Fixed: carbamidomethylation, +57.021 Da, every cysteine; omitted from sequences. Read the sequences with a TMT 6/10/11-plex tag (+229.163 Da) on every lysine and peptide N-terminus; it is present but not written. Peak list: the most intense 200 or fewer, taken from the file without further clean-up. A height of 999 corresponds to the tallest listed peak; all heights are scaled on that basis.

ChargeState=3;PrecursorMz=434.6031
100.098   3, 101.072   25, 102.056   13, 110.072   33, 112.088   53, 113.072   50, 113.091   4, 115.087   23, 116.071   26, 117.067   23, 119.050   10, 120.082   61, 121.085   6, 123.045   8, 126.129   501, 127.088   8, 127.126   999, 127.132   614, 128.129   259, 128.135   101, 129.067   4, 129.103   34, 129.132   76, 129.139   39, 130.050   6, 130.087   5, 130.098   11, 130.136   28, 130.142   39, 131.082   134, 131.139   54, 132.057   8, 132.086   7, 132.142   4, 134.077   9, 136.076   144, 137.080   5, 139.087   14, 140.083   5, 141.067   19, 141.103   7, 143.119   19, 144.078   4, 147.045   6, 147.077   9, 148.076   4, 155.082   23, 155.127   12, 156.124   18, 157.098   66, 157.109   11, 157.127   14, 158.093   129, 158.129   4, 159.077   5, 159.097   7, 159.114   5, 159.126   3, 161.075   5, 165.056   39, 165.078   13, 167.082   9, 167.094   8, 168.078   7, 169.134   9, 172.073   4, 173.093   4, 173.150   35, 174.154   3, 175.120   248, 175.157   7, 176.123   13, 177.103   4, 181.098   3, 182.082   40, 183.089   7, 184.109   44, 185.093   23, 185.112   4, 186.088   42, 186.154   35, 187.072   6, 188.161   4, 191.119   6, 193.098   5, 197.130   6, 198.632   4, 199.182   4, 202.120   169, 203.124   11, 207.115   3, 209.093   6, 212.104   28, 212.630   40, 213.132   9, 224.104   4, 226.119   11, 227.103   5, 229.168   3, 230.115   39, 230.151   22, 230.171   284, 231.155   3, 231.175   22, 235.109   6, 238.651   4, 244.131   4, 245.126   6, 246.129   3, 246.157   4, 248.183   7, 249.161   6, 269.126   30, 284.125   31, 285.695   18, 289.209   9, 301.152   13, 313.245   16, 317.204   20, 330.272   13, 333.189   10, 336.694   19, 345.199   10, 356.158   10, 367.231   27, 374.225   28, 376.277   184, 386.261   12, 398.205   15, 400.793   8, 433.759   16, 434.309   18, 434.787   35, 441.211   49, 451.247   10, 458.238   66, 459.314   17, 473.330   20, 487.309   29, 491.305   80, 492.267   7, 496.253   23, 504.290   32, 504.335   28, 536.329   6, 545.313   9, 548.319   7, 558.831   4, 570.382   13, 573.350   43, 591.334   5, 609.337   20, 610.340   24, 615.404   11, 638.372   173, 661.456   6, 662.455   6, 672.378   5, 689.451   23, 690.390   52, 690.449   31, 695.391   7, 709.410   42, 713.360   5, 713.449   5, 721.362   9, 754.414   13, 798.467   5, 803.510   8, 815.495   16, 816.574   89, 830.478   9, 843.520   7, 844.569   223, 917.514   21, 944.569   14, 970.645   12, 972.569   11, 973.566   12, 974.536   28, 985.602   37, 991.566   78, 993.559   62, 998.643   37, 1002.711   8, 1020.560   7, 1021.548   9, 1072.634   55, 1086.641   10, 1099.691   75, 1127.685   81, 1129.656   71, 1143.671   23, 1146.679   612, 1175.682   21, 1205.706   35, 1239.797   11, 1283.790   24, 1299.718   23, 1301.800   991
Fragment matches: 102.056 immonium E, 112.088 immonium R-NH3, 113.091 immonium R-NH3+i, 126.129 reporter, 127.126 reporter, 127.132 reporter, 128.129 reporter, 128.135 reporter, 129.132 reporter, 129.139 reporter, 130.136 reporter, 130.142 reporter, 131.139 reporter, 132.142 reporter+i, 157.109 y1-H2O, 158.093 y1-NH3, 159.097 y1-NH3+i, 175.120 y1, 176.123 y1+i, 181.098 y3^2, 230.171 whole tag, 231.175 whole tag+i, 289.209 a1, 317.204 b1, 374.225 b2, 441.211 y4-NH3, 458.238 y4, 459.314 a3, 487.309 b3, 798.467 y5-NH3, 815.495 y5, 816.574 a4, 844.569 b4, 970.645 a6, 985.602 y7, 998.643 b6, 1099.691 a7, 1127.685 b7, 1301.800 precursor
Potential peptides:
  SGLKPGER: 0.99
PTMs: only the fixed ones
Monoisotopic mass: 1300.7869 Da
Precursor mass error: +0.5 ppm
Intensity explained: 57%
Order taken from the database: none

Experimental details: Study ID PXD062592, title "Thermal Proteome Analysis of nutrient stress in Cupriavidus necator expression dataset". The sample comes from Cupriavidus necator H16. Conditions of this sample: strain: H16; material: cells. The digest was prepared with trypsin. Acquisition instrument: Q Exactive. Multiply charged fragments may be listed at their singly charged m/z, since the data were charge-deconvoluted.